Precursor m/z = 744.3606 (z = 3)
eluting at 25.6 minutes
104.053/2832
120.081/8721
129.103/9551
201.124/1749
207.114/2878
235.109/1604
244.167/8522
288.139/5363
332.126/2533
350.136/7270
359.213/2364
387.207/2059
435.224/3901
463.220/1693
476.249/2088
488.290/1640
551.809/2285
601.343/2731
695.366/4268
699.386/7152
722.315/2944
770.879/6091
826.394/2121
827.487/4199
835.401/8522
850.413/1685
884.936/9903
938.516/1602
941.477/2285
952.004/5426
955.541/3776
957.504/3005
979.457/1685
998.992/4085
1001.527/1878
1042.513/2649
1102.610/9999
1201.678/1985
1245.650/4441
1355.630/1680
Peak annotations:
y4 476.249
y6 +MD 722.315
y7 +K 850.413
y8 +E 979.457
y11 +TFQ 1355.630
y13 2+ +GK 770.879
y14 2+ +E 835.401
y15 2+ +V 884.936
y16 2+ +I 941.477
y17 2+ +D 998.992
y18 2+ +S 1042.513
b2 +FS 235.109
b3 +D 350.136
b4 +I 463.220
y14-H2O 2+ 826.394
b3-H2O 332.126
a2 207.114
a4 435.224
Imm-M 104.053
Imm-F 120.081
Assignment: FSDIVEGKTFQEKMDEATR
Estimated probability: 0.99
Runners-up: nothing close
Modifications: none
Monoisotopic mass: 2230.0576 Da
Precursor mass error: +1.1 ppm
Intensity explained: 48%
Bonds covered: 11 of 18
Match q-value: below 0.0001
Protein match: DNA-directed RNA polymerase subunit beta' (rpoC, Q727C6)
Organism: Nitratidesulfovibrio vulgaris
Measured neutral mass: 2230.060 Da
Residues whose order the peaks leave open: G7-K8, T9-Q11, M14-D15, E16-R19
Further peaks fit a co-eluting peptide: VGMVFQKPNPFPK, 2+, precursor 744.91. Ions: y2 244.167, b3 288.139, b4 387.207, y4 488.290, y6 699.386, y7 827.487, y8 955.541, b9 1001.527, y9 1102.610, y10 1201.678, b11 1245.650

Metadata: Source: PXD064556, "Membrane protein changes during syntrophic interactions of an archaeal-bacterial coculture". Species listed for the study: Nitratidesulfovibrio vulgaris str. Hildenborough and Methanococcus maripaludis S2. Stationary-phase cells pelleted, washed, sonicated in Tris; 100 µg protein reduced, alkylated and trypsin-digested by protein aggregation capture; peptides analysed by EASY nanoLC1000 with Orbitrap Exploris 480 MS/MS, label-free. Recorded for this sample: material: whole cells; medium: CCMA medium, anaerobic, 37 °C; time: stationary phase. Enzyme: trypsin. The fragmentation method was HCD, and the measurements were made on Orbitrap Exploris 480.